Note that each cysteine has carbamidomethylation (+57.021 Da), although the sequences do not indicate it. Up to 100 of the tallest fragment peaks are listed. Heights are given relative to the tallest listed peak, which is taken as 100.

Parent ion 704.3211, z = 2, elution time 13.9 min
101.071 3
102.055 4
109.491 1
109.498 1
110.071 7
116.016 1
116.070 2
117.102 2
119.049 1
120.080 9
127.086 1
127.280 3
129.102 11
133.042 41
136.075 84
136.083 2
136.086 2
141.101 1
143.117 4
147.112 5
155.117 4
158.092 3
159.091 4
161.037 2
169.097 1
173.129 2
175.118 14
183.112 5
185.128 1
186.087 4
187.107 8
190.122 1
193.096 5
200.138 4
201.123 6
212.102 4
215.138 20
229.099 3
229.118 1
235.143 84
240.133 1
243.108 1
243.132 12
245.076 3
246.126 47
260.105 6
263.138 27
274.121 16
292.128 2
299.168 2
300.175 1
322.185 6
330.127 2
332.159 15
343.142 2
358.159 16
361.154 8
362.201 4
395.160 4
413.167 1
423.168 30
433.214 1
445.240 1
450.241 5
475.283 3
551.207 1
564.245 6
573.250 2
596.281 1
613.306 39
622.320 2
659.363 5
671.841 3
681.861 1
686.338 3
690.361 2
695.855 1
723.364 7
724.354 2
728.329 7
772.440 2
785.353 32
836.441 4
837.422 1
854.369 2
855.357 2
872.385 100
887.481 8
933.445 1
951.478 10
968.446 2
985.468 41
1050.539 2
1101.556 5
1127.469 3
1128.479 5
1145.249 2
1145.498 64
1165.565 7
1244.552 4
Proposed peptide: YVCLSGDYQFR
ID confidence: 0.99
Other contenders: nothing close
PTMs: only the fixed ones | Chemical formula: C63H90N16O19S | Error: -0.9 ppm | Share of listed intensity explained: 73% | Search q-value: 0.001
Peak annotations:
175.12  y1
322.19  y2
450.24  y3
613.31  y4
728.33  y5
785.35  y6
872.39  y7
985.47  y8
1145.50  y9
573.25  y9++
263.14  b2
423.17  b3
158.09  y1-NH3
433.21  y3-NH3
596.28  y4-NH3
854.37  y7-H2O
855.36  y7-NH3
968.45  y8-NH3
1128.48  y9-NH3
564.25  y9-H2O++
235.14  a2
173.13  internal LS-CO
183.11  internal LS-H2O
201.12  internal LS
246.13  internal CL-CO
260.11  internal VC
274.12  internal CL
292.13  internal YQ
343.14  internal CLS-H2O
361.15  internal CLS
101.07  immonium Q
120.08  immonium F
133.04  immonium C(cam)
136.08  immonium Y

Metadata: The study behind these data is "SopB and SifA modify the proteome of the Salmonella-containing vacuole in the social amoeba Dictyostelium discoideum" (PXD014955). Species in the dataset: Dictyostelium discoideum and Salmonella enterica subsp. enterica serovar Typhimurium str. 14028S. The sample: fraction: gel slice 6. The digestion used trypsin. How were the spectra acquired? On Q Exactive, using HCD.